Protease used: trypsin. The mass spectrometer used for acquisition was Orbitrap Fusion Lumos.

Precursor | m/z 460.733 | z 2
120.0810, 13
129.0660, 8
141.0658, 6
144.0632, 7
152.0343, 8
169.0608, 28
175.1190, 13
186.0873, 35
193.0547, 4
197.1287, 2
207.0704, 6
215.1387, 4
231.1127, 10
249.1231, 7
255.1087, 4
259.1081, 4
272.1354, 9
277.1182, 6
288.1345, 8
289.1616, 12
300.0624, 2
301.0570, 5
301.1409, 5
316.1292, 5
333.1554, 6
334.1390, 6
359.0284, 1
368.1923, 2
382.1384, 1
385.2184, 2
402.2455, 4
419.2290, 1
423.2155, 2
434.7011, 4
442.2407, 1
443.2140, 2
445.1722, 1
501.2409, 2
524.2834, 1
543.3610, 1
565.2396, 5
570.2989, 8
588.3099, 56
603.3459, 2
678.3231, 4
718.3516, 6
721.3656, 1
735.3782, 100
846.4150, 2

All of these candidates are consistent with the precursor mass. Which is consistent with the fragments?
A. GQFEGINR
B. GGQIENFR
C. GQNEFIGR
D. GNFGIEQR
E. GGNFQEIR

A, sequence GQFEGINR.

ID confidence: confident, 99%
Annotation: y1 = 175.1190, y2 = 289.1616, y3 = 402.2455, y5 = 588.3099, y6 = 735.3782, y6^2 = 368.1923, b2 = 186.0873, b3 = 333.1554, y2-NH3 = 272.1354, y3-NH3 = 385.2184, y4-NH3 = 442.2407, y5-H2O = 570.2989, y6-NH3 = 718.3516, y7-NH3 = 846.4150, y7-H2O^2 = 423.2155, b2-NH3 = 169.0608, b3-NH3 = 316.1292, b4-NH3 = 445.1722, int FE-CO = 249.1231, int FE-H2O = 259.1081, int FE = 277.1182, int FEG = 334.1390, imm F = 120.0810